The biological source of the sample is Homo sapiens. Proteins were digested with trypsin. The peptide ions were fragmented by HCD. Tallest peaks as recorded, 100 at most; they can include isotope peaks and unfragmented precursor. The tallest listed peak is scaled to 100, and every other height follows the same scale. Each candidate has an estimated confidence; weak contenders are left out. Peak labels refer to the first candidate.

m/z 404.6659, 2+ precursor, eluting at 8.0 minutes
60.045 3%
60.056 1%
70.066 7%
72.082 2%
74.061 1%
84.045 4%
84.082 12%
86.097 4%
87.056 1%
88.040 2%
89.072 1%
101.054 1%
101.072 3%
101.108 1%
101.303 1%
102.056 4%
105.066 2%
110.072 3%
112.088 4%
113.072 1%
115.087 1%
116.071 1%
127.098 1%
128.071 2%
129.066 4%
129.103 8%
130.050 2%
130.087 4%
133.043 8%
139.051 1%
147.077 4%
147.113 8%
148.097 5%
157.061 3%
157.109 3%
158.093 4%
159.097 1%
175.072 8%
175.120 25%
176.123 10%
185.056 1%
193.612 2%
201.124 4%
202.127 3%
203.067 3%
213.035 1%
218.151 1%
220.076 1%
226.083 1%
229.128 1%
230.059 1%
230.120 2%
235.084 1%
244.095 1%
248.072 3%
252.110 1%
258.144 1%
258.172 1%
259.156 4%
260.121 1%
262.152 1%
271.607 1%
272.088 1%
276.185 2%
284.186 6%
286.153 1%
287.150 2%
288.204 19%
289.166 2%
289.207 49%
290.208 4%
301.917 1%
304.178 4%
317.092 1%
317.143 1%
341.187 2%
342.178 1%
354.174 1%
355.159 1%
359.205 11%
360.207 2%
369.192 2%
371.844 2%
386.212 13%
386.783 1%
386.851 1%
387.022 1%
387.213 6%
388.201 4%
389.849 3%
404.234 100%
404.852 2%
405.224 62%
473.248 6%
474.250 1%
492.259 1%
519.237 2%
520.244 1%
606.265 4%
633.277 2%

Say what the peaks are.
60.045 (Imm-S); 70.066 (Imm-P); 88.040 (a1); 112.088 (Imm-R-NH3); 133.043 (Imm-C(cam)); 157.109 (y1-H2O); 158.093 (y1-NH3); 159.097 (y1-NH3 13C); 175.072 (a2); 175.120 (y1); 185.056 (b2-H2O); 203.067 (b2); 260.121 (y4^2+); 262.152 (y2); 272.088 (b3-H2O); 342.178 (y3-NH3); 359.205 (y3); 360.207 (y3 13C); 519.237 (y4); 520.244 (y4 13C); 606.265 (y5)

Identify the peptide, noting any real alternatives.
DSSC(cam)PSR
Match confidence: 95%

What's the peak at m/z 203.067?
The signal at m/z 203.067 is annotated b2: the first 2 residues (DS), charge 1+.

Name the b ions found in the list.
b2.